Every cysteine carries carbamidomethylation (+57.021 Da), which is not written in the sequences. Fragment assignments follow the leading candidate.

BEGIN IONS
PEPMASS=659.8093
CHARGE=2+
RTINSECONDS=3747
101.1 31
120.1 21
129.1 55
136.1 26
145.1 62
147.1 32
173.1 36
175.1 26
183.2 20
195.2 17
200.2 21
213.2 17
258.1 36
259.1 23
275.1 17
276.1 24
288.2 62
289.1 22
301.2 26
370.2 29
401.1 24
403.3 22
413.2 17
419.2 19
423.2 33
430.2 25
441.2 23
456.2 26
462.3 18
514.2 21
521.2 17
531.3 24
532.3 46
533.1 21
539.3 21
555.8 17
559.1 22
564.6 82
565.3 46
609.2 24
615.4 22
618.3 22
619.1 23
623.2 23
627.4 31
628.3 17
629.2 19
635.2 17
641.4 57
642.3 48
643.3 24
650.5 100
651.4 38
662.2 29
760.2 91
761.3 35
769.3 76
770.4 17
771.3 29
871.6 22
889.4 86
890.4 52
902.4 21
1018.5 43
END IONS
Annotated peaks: y(1) +R at 175.1; y(2) +L at 288.2; y(3) +D at 403.3; y(4) +E at 532.3; y(6) +VE at 760.2; y(7) +E at 889.4; y(8) +E at 1018.5; b(2) +TA at 173.1; b(3) +Q at 301.2; b(4) +E at 430.2; y(4)-H2O at 514.2; b(4)-NH3 at 413.2; b(7)-H2O at 769.3; a(2) at 145.1; precursor-H2O²⁺ at 650.5; y(4) M+1 at 533.1; y(6) M+1 at 761.3; y(7) M+1 at 890.4
Leading candidate: TAQEEVEEDLR
Assignment confidence: very strong
Monoisotopic mass: 1317.6048 Da
Error: -0.6 ppm
Backbone bonds with an ion: 8 of 10
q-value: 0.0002
Organism: Mus musculus
Neutral mass: 1317.604 Da
Order taken from the database: T1-A2, V6-E7

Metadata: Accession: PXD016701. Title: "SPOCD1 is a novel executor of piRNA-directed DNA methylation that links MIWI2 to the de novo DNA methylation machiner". Species sampled: Mus musculus. Sample conditions: material: foetal testis; time: embryonic day 16.5; genotype: wild type; treatment: benzonase; extract: anti-HA immunoprecipitation. The proteins underwent trypsin digestion. Peptides were fragmented with HCD and the spectra were recorded on Orbitrap Fusion Lumos. MS2 resolution: low (0.5 m/z tolerance).